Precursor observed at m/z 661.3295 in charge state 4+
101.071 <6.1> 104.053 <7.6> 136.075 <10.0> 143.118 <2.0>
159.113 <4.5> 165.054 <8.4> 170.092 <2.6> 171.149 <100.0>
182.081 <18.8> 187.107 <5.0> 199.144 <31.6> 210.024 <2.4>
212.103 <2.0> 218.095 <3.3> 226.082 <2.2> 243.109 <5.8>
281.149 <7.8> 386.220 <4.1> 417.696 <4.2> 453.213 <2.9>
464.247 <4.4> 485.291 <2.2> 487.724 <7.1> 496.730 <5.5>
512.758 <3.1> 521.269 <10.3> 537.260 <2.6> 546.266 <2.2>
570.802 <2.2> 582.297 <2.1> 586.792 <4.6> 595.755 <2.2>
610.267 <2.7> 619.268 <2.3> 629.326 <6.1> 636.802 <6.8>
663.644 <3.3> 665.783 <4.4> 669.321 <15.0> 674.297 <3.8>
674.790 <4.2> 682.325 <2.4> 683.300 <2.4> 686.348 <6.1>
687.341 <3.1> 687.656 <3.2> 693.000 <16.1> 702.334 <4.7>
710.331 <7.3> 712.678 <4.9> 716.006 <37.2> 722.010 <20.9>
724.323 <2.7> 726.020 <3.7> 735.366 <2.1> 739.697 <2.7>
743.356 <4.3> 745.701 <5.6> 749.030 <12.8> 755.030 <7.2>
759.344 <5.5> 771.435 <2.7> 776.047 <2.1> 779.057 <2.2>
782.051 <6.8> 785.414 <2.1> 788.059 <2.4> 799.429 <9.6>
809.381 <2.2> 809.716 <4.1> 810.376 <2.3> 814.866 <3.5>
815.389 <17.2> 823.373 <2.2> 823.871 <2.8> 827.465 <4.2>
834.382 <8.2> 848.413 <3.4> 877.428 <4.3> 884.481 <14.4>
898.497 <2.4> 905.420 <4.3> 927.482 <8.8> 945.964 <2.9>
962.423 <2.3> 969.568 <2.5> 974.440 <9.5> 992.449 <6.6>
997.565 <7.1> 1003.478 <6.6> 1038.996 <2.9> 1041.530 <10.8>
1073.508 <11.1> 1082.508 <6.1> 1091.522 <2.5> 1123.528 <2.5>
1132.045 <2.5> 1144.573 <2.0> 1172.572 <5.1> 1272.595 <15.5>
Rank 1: VVTERIEGIQNMPNVRDHDASVY
ID confidence: very strong
Monoisotopic mass: 2641.2918 Da
Mass error: -1.1 ppm
Share of listed intensity explained: 41%
Cleavages seen: 11 of 22
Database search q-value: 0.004
From protein: Sarcosine dehydrogenase, mitochondrial (SARDH, Q9UL12)
Protein positions: 296-318
Organism: Homo sapiens
Neutral mass: 2641.289 Da
Order not shown by the fragments: T3-E7, N11-M12, P13-V15, R16-D19, A20-S21
Fragment assignments:
* 182.08 = y1 +Y
* 281.15 = y2 +V
* 962.42 = y8
* 1272.60 = y11 +PNV
* 636.80 = y11^2
* 759.34 = y13^2 +NM
* 823.37 = y14^2 +Q
* 815.39 = y21^3
* 848.41 = y22^3 +V
* 199.14 = b2 +VV
* 827.47 = b7
* 884.48 = b8 +G
* 997.57 = b9 +I
* 735.37 = b19^3
* 788.06 = b21^3 +AS
* 814.87 = y14-NH3^2
* 1172.57 = b21-H2O^2
* 171.15 = a2
* 969.57 = a9
* 582.30 = int. PNVRD
* 101.07 = Imm-Q
* 104.05 = Imm-M
* 136.08 = Imm-Y
* 823.87 = y14^2 M+1

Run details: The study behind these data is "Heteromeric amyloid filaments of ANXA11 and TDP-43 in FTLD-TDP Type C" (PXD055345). The sample originates from Homo sapiens. Experimental condition: material: prefrontal cortex, sarkosyl-insoluble filament extract; clinical group: FTLD-TDP type C; extract: sarkosyl-insoluble, chymotrypsin digest; fraction: 4. Protein cleavage by chymotrypsin. Fragment spectra were generated by HCD and measured on Q Exactive Plus.